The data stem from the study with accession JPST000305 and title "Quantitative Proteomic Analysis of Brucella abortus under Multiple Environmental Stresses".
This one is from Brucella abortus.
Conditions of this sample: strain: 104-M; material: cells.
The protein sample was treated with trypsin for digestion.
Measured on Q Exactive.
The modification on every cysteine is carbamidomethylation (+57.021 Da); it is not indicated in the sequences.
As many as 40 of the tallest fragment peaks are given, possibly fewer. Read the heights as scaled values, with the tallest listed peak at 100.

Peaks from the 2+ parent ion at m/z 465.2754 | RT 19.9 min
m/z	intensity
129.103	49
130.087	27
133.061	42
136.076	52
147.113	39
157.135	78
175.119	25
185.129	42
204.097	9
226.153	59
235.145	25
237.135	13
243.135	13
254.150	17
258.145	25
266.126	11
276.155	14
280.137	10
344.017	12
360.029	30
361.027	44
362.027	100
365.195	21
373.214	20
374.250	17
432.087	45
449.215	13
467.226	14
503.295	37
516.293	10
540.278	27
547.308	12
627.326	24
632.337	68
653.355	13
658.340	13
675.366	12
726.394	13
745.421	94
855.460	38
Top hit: ALLEEAKR [0.98]
Error: +2.2 ppm; Backbone bonds with an ion: 5 of 7; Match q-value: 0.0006; Organism: Brucella abortus
Peak labels:
- a2+, 157.135
- y1+, 175.119
- b2+, 185.129
- y6++, 373.214
- y3+, 374.250
- y4+, 503.295
- y5+, 632.337
- y6+, 745.421